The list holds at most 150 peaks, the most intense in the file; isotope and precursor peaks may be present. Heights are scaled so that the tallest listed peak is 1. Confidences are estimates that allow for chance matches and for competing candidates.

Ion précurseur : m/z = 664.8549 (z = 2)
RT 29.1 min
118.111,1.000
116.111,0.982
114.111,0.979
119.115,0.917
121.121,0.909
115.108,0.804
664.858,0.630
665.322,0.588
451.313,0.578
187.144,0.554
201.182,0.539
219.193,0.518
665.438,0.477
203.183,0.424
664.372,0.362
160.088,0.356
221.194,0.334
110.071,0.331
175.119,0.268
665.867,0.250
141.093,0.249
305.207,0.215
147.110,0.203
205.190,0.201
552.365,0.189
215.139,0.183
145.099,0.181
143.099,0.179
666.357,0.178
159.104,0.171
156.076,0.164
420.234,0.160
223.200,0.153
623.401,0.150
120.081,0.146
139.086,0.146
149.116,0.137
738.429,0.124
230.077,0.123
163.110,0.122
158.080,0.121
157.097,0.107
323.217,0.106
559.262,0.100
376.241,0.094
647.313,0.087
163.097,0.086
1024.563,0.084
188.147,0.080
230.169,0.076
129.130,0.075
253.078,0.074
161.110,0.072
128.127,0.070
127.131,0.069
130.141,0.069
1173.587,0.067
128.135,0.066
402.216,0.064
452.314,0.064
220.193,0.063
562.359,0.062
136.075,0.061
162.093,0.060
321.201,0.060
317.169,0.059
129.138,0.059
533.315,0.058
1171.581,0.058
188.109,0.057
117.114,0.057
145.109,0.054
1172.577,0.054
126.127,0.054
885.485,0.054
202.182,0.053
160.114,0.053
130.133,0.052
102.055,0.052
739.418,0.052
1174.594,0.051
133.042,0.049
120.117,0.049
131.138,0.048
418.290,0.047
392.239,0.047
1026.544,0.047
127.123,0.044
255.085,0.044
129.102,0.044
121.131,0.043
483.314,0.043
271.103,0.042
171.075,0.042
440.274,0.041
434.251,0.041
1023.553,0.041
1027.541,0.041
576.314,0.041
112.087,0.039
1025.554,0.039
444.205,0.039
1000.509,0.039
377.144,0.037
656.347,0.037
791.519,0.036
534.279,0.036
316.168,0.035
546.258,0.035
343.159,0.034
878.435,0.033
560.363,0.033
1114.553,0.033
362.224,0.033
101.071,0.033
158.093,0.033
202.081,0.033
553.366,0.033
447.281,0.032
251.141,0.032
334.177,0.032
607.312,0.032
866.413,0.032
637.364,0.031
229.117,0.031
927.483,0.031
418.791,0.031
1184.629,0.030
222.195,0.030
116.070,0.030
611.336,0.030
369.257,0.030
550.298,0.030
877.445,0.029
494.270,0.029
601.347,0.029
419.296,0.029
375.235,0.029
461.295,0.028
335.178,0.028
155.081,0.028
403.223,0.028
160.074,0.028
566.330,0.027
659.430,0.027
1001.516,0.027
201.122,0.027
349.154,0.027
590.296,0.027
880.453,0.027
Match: TLNDFDATK(+304.21)
P(correct): 99%
Molecular formula: C51[13C]7H93N14[15N]O20 | Calculated mass: 1327.6926 Da | Error: +2.0 ppm | Share of listed intensity explained: 40% | Bond coverage: 7 of 8 | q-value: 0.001 | Species: Penaeus vannamei | Observed mass: 1327.695 Da
Matched peaks:
114.111  reporter ion
115.108  reporter ion
116.111  reporter ion
117.114  reporter ion
118.111  reporter ion
119.115  reporter ion
120.117  reporter ion
121.121  reporter ion
187.144  a2
188.147  a2 iso1
215.139  b2
305.207  cleaved tag
434.251  y5-H2O++
444.205  b4
451.313  y1
452.314  y1 iso1
552.365  y2
553.366  y2 iso1
623.401  y3
656.347  precursor-NH3++
738.429  y4
885.485  y5
1000.509  y6
1001.516  y6 iso1
1114.553  y7

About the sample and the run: Sample origin: Penaeus vannamei. Digestion protease: trypsin. The peptides were measured on Q Exactive HF.